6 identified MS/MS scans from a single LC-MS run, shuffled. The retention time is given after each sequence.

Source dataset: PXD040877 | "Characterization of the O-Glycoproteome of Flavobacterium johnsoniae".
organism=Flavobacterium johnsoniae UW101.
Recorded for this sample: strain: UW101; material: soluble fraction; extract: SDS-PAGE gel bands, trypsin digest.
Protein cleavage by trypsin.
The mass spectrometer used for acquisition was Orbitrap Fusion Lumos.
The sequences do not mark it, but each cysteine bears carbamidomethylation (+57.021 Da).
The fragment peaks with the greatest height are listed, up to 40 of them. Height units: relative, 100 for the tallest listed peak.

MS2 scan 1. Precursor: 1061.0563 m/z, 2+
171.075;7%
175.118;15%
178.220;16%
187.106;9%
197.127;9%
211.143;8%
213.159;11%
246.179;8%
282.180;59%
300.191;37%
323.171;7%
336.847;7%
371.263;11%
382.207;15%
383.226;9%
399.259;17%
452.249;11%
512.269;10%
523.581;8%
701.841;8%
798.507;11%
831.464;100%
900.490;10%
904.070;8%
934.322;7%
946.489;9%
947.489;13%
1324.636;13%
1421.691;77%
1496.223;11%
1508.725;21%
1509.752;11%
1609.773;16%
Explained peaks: 175.12 (y1) | 187.11 (b2) | 213.16 (internal LV) | 282.18 (b3-H2O) | 300.19 (b3) | 371.26 (a4) | 399.26 (b4) | 831.46 (y8) | 946.49 (y9) | 1324.64 (y13) | 1421.69 (y14) | 1508.73 (y15) | 1609.77 (y16)
Top hit: VSLVITSPGFSSN[Deamidated]SVNSGLVR
How sure: very high, 98%
RT: 40.4 min

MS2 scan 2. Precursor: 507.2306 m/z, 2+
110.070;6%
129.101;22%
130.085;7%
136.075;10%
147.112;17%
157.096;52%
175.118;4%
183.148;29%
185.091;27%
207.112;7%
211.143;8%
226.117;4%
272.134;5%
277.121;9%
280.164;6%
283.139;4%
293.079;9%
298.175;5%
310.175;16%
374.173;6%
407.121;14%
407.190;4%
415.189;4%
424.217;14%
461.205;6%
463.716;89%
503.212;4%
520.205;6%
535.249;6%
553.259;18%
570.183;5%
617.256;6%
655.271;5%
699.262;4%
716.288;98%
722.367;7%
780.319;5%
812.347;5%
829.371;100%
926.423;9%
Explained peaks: 129.10 (y1-H2O) | 130.09 (y1-NH3) | 136.08 (imm. Y) | 147.11 (y1) | 157.10 (a2) | 183.15 (internal PI-CO) | 185.09 (b2) | 211.14 (internal PI) | 277.12 (internal IM[Dioxidation]) | 280.16 (b3-H2O) | 293.08 (internal M[Dioxidation]E) | 298.18 (b3) | 310.18 (y2) | 374.17 (internal PIM[Dioxidation]) | 407.12 (internal M[Dioxidation]EN) | 407.19 (y3-NH3) | 415.19 (y6²⁺) | 424.22 (y3) | 461.21 (b4) | 463.72 (y7²⁺) | 503.21 (internal PIM[Dioxidation]E) | 520.21 (internal IM[Dioxidation]EN) | 535.25 (y4-H2O) | 553.26 (y4) | 570.18 (internal M[Dioxidation]ENY) | 617.26 (internal PIM[Dioxidation]EN) | 699.26 (y5-NH3) | 716.29 (y5) | 780.32 (internal PIM[Dioxidation]ENY) | 812.35 (y6-NH3) | 829.37 (y6) | 926.42 (y7)
Top hit: SPIM[Dioxidation]ENYK
How sure: high, 90%
RT: 22.2 min

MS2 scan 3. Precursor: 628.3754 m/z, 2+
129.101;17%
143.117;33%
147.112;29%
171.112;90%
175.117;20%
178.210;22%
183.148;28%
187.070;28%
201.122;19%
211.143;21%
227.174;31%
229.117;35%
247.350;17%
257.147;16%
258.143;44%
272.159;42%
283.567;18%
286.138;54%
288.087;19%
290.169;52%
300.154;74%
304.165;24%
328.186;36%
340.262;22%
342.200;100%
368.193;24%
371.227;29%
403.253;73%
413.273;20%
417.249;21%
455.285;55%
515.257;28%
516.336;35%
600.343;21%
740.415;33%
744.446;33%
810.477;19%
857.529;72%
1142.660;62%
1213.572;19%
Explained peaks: 129.10 (y1-H2O) | 143.12 (a2) | 147.11 (y1) | 171.11 (b2) | 187.07 (internal GE) | 201.12 (internal EV-CO) | 227.17 (internal LI) | 229.12 (internal EV) | 257.15 (internal IE[Methyl]) | 272.16 (a3) | 286.14 (internal GEV) | 290.17 (y2) | 300.15 (b3) | 328.19 (internal VLD) | 342.20 (internal EVL) | 403.25 (y3) | 455.29 (internal LDLI) | 516.34 (y4) | 740.42 (b7) | 744.45 (y6) | 857.53 (y7) | 1142.66 (y10)
Top hit: IGEVLDLIIE[Methyl]K
How sure: high, 90%
RT: 44.3 min

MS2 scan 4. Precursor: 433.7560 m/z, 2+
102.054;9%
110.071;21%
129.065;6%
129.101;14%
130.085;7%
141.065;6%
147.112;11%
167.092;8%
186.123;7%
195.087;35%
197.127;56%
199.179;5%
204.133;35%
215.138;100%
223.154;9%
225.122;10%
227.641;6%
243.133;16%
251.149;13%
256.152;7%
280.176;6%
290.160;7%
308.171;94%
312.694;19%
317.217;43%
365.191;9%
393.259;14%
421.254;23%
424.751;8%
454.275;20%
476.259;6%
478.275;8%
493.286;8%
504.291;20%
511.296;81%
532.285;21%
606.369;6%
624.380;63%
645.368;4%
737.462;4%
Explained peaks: 102.05 (a1) | 110.07 (imm. H) | 129.10 (y1-H2O) | 130.09 (y1-NH3) | 147.11 (y1) | 167.09 (internal GH-CO) | 186.12 (y2-H2O) | 195.09 (internal GH) | 204.13 (y2) | 215.14 (a2) | 223.15 (internal HI-CO) | 225.12 (b2-H2O) | 227.64 (y4²⁺) | 243.13 (b2) | 251.15 (internal HI) | 256.15 (y5²⁺) | 308.17 (internal LGH) | 312.69 (y6²⁺) | 317.22 (y3) | 365.19 (internal GHIG) | 421.25 (internal LLGH) | 424.75 (precursor-H2O²⁺) | 454.28 (y4) | 511.30 (y5) | 532.29 (b5-H2O) | 624.38 (y6) | 645.37 (b6-H2O) | 737.46 (y7)
Top hit: ELLGHIGK
How sure: very high, 99%
RT: 24.5 min

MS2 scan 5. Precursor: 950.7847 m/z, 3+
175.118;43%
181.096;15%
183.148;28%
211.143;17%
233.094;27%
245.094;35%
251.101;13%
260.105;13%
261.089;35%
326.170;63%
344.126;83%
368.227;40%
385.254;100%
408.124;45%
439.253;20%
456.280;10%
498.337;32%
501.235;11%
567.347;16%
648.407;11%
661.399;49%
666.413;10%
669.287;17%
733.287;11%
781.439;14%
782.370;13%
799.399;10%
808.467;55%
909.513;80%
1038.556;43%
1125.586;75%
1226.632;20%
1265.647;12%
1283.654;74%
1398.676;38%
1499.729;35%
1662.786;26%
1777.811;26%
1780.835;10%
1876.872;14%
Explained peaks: 175.12 (y1) | 181.10 (b2-CH4SO) | 183.15 (internal PI-CO) | 211.14 (internal PI) | 233.09 (internal PM[Dioxidation]-CO) | 245.09 (b2) | 261.09 (internal PM[Dioxidation]) | 326.17 (internal PID) | 344.13 (b3-CH4SO) | 368.23 (y3-NH3) | 385.25 (y3) | 408.12 (b3) | 439.25 (internal PIDL) | 456.28 (internal DLKV) | 498.34 (y4) | 567.35 (internal PIDLK) | 661.40 (y5) | 666.41 (internal PIDLKV) | 669.29 (b6-CH4SO) | 733.29 (b6) | 782.37 (b7-CH4SO) | 808.47 (y6) | 909.51 (y7) | 1038.56 (y8) | 1125.59 (y9) | 1226.63 (y10) | 1265.65 (y11-H2O) | 1283.65 (y11) | 1398.68 (y12) | 1499.73 (y13) | 1662.79 (y14) | 1777.81 (y15) | 1876.87 (y16)
Top hit: M[Oxidation]PM[Dioxidation]PIDLKVDYTDGTSETFYIPLR
How sure: high, 85%
RT: 41.4 min

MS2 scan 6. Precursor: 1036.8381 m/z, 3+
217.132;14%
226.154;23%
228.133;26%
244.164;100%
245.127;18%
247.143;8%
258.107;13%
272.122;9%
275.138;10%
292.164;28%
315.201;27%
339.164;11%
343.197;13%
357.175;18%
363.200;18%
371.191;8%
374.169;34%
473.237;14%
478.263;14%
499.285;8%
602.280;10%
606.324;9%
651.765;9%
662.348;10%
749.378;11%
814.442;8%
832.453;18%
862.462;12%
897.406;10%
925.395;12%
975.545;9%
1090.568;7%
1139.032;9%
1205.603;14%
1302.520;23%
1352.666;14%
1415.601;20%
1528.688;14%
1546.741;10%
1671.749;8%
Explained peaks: 217.13 (internal PF-CO) | 226.15 (y2-H2O) | 228.13 (internal GIG) | 244.16 (y2) | 245.13 (internal PF) | 258.11 (internal AEG) | 272.12 (internal E[Methyl]Q) | 275.14 (b5²⁺) | 292.16 (b2) | 315.20 (y3) | 357.18 (internal EGIG) | 363.20 (b3) | 371.19 (internal AEGI) | 374.17 (internal PFE) | 473.24 (internal PFEV) | 478.26 (y4) | 602.28 (internal PFEVE) | 606.32 (y5) | 662.35 (b6) | 749.38 (y6) | 814.44 (b8-H2O) | 832.45 (b8) | 862.46 (y7) | 975.55 (y8) | 1090.57 (y9) | 1139.03 (y19²⁺) | 1205.60 (b11) | 1352.67 (y11) | 1546.74 (y13)
Top hit: YKAEGIGLPFEVEEGHFDDILE[Methyl]QYAPK
How sure: high, 90%
RT: 43.1 min